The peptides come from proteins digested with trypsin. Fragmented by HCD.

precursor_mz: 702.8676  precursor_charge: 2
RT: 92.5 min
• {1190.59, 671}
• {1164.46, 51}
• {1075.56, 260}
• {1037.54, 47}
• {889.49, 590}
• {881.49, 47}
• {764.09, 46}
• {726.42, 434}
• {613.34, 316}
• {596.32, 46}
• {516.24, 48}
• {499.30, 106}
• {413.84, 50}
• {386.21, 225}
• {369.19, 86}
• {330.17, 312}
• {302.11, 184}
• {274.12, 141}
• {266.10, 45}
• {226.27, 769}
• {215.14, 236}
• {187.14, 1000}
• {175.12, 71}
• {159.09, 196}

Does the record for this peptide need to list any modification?
No.

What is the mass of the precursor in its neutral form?
1403.721 Da. Working: subtract the proton mass 1.00728 from the m/z, then multiply by 2.

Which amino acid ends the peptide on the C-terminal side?
Arginine, written R.

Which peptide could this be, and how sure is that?
TIDWYINLPNR 99%

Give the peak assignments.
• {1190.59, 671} y9
• {1164.46, 51} ?
• {1075.56, 260} y8
• {1037.54, 47} ?
• {889.49, 590} y7
• {881.49, 47} ?
• {764.09, 46} ?
• {726.42, 434} y6
• {613.34, 316} y5
• {596.32, 46} y5-17
• {516.24, 48} b4
• {499.30, 106} y4
• {413.84, 50} ?
• {386.21, 225} y3
• {369.19, 86} y3-17
• {330.17, 312} b3
• {302.11, 184} internal DW
• {274.12, 141} internal DW-28
• {266.10, 45} ?
• {226.27, 769} ?
• {215.14, 236} b2
• {187.14, 1000} a2
• {175.12, 71} y1
• {159.09, 196} W immonium

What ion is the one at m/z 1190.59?
m/z: 1190.59 | Ion: y9 | Description: the last 9 residues (DWYINLPNR), charge 1+

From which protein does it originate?
NAD(P)-binding domain-containing protein (CHLRE_02g083800v5, A0A2K3E0N9, Chlamydomonas reinhardtii), residues 325 to 335.